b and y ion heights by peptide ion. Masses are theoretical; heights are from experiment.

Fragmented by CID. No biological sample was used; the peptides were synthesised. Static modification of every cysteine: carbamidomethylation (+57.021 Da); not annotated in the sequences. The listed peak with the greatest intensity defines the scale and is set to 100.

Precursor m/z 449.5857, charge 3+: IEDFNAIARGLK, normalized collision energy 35
147.113 1 y1
159.113 1 y3^2
237.163 1 y4^2
243.134 13 b2
260.197 1 y2
272.682 1 y5^2
317.218 1 y3
329.224 1 y6^2
358.161 2 b3
364.742 1 y7^2
421.764 6 y8^2
473.319 1 y4
495.298 10 y9^2
505.229 1 b4
515.769 1 b9^2
544.280 5 b10^2
544.357 5 y5
552.812 100 y10^2
617.333 48 y11^2
657.441 1 y6
690.309 1 b6
728.478 1 y7
803.393 1 b7
842.521 1 y8
1087.553 1 b10

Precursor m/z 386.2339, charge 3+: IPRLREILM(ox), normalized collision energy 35
166.053 10 y1
184.126 1 b3^2
211.144 1 b2
240.668 1 b4^2
279.137 2 y2
318.719 1 b5^2
367.245 1 b3
383.240 1 b6^2
392.221 1 y3
439.782 11 b7^2
473.779 1 y7^2
480.329 1 b4
496.324 100 b8^2
521.264 1 y4
522.305 16 y8^2
636.430 1 b5
677.365 1 y5
790.449 1 y6
878.557 1 b7

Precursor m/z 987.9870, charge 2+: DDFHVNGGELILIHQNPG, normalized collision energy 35
415.194 2 y4
486.196 3 b9^2
502.798 5 y9^2
515.188 11 b4
552.253 19 y5
567.319 2 y10^2
599.280 4 b11^2
614.257 9 b5
665.337 12 y6
681.362 2 y13^2
712.364 5 b13^2
728.300 15 b6
778.421 28 y7
785.321 5 b7
799.426 19 y15^2
842.343 9 b8
844.923 25 b15^2
872.960 29 y16^2
891.505 23 y8
901.945 100 b16^2
930.474 33 y17^2
950.471 50 b17^2
971.385 27 b9
1004.589 5 y9
1084.469 10 b10
1133.631 5 y10
1190.653 8 y11
1197.553 31 b11
1247.674 9 y12
1310.638 16 b12
1361.717 12 y13
1423.722 20 b13
1460.786 6 y14
1560.781 3 b14
1597.844 1 y15
1688.839 4 b15
1744.913 1 y16
1802.882 1 b16

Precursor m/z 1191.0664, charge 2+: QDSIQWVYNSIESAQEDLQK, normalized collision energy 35
388.255 4 y3
444.209 3 b4
503.282 8 y4
572.267 4 b5
580.793 1 y10^2
624.309 3 y11^2
632.325 9 y5
681.331 1 y12^2
758.347 8 b6
760.384 18 y6
812.397 4 y14^2
831.421 22 y7
857.415 19 b7
905.436 2 y15^2
918.453 55 y8
969.466 10 y16^2
1020.479 11 b8
1026.008 3 y17^2
1047.495 57 y9
1069.524 5 y18^2
1127.037 12 y19^2
1134.521 11 b9
1160.579 40 y10
1221.553 4 b10
1247.611 31 y11
1334.638 6 b11
1361.654 56 y12
1463.680 11 b12
1524.718 100 y13
1550.712 3 b13
1621.749 5 b14
1623.786 41 y14
1749.808 5 b15
1809.865 21 y15
1878.850 2 b16
1937.924 8 y16
1993.877 2 b17

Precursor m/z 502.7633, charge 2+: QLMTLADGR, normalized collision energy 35
175.119 2 y1
232.140 2 y2
242.150 4 b2
266.148 1 y5^2
347.167 8 y3
373.190 4 b3
382.192 2 y7^2
418.204 18 y4
474.238 100 b4
531.289 6 y5
587.322 2 b5
632.336 6 y6
658.359 2 b6
763.377 5 y7
773.386 1 b7
830.408 1 b8
876.461 5 y8

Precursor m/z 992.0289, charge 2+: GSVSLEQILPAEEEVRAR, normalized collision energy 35
331.161 2 b4
402.257 3 y3
444.245 2 b5
501.326 26 y4
528.775 12 y9^2
573.288 5 b6
585.317 10 y10^2
630.368 17 y5
641.859 9 y11^2
701.346 8 b7
705.889 35 y12^2
759.411 31 y6
770.410 12 y13^2
814.430 16 b8
826.952 16 y14^2
869.455 1 b16^2
870.468 18 y15^2
888.453 7 y7
904.973 1 b17^2
920.002 6 y16^2
927.515 12 b9
959.490 17 y8
963.518 4 y17^2
1024.567 2 b10
1056.543 100 y9
1095.604 2 b11
1169.627 39 y10
1224.647 4 b12
1282.711 13 y11
1353.690 2 b13
1410.770 5 y12
1482.732 3 b14
1539.812 4 y13
1581.801 1 b15
1652.897 2 y14
1737.902 9 b16
1739.929 2 y15
1808.939 17 b17

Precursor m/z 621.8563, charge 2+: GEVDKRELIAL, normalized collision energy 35
187.071 8 b2
203.139 5 y2
286.140 6 b3
316.223 4 y3
343.185 1 b6^2
401.167 10 b4
407.706 4 b7^2
421.777 28 y7^2
429.307 1 y4
464.248 16 b8^2
479.290 9 y8^2
520.790 100 b9^2
528.824 47 y9^2
529.262 47 b5
556.309 91 b10^2
558.350 1 y5
593.346 7 y10^2
685.363 5 b6
714.451 11 y6
814.405 8 b7
842.546 31 y7
927.489 18 b8
957.573 9 y8
1040.573 12 b9
1056.641 3 y9
1111.611 1 b10

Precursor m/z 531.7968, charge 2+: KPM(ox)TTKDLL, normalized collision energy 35
226.155 5 b2
245.186 8 y2
295.181 1 y5^2
345.705 1 y6^2
352.194 1 b6^2
360.213 2 y3
373.190 2 b3
409.707 20 b7^2
419.223 1 y7^2
466.250 100 b8^2
467.749 30 y8^2
474.238 3 b4
488.308 3 y4
575.286 7 b5
589.356 2 y5
690.403 5 y6
703.381 20 b6
818.408 16 b7
837.439 4 y7
931.492 2 b8
934.491 10 y8

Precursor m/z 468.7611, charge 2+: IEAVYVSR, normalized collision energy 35
175.119 1 y1
243.134 46 b2
262.151 6 y2
314.171 15 b3
347.698 1 y6^2
361.219 9 y3
412.219 1 y7^2
413.239 20 b4
524.283 47 y4
576.303 5 b5
623.351 17 y5
675.371 3 b6
694.388 100 y6
762.403 1 b7
823.431 6 y7

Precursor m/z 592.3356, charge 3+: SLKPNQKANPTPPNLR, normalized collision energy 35
175.119 1 y1
201.123 1 b2
250.153 1 y4^2
288.203 1 y2
298.679 7 y5^2
329.218 1 b3
334.690 1 b6^2
349.203 1 y6^2
397.730 6 y7^2
398.737 1 b7^2
402.246 1 y3
426.271 1 b4
434.256 2 b8^2
454.751 1 y8^2
490.270 5 y9^2
491.277 9 b9^2
499.299 4 y4
539.804 3 b10^2
540.314 1 b5
554.317 1 y10^2
596.352 6 y5
618.346 1 y11^2
638.854 1 b12^2
668.373 2 b6
675.368 2 y12^2
687.380 1 b13^2
697.399 2 y6
723.894 100 y13^2
744.402 1 b14^2
787.942 8 y14^2
794.452 15 y7
796.468 4 b7
800.944 1 b15^2
867.505 1 b8
908.495 5 y8
979.532 3 y9
981.548 4 b9
1078.600 1 b10
1107.627 1 y10
1179.648 1 b11
1235.686 1 y11

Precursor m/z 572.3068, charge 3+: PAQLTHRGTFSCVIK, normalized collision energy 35
169.097 3 b2
180.136 1 y3^2
260.152 3 y4^2
260.197 3 y2
297.156 12 b3
359.265 1 y3
377.202 1 y6^2
402.727 8 b7^2
410.240 4 b4
431.238 2 b8^2
456.236 1 y8^2
519.296 3 y4
534.287 11 y9^2
555.296 19 b10^2
602.816 14 y10^2
606.328 2 y5
648.346 3 b6
653.340 23 y11^2
678.828 10 b12^2
709.882 53 y12^2
728.362 20 b13^2
753.396 5 y6
773.912 100 y13^2
784.904 27 b14^2
804.448 1 b7
809.430 51 y14^2
854.444 1 y7
861.469 1 b8
911.466 6 y8
962.517 1 b9
1109.585 1 b10
1356.648 1 b12
1418.757 1 y12

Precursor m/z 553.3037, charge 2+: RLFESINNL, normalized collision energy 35
246.145 14 y2
270.192 7 b2
317.171 1 b5^2
360.188 31 y3
373.713 4 b6^2
417.261 21 b3
430.735 11 b7^2
473.272 6 y4
487.756 100 b8^2
546.303 28 b4
560.304 9 y5
633.336 17 b5
689.346 9 y6
746.420 78 b6
836.415 4 y7
860.462 43 b7
974.505 17 b8

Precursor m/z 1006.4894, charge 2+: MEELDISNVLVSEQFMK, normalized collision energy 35
390.133 4 b3
425.222 7 y3
491.257 1 y8^2
503.217 4 b4
553.280 9 y4
618.244 12 b5
641.329 1 y11^2
682.323 13 y5
731.328 19 b6
755.385 1 y13^2
769.355 100 y6
811.927 1 y14^2
818.360 5 b7
868.423 38 y7
876.448 3 y15^2
932.403 6 b8
981.507 60 y8
1031.471 25 b9
1080.576 13 y9
1144.555 14 b10
1194.619 18 y10
1243.624 35 b11
1281.651 60 y11
1330.656 5 b12
1394.735 13 y12
1459.698 3 b13
1509.762 14 y13
1587.757 4 b14
1622.846 3 y14
1734.825 3 b15
1751.888 1 y15
1865.866 3 b16
1880.931 1 y16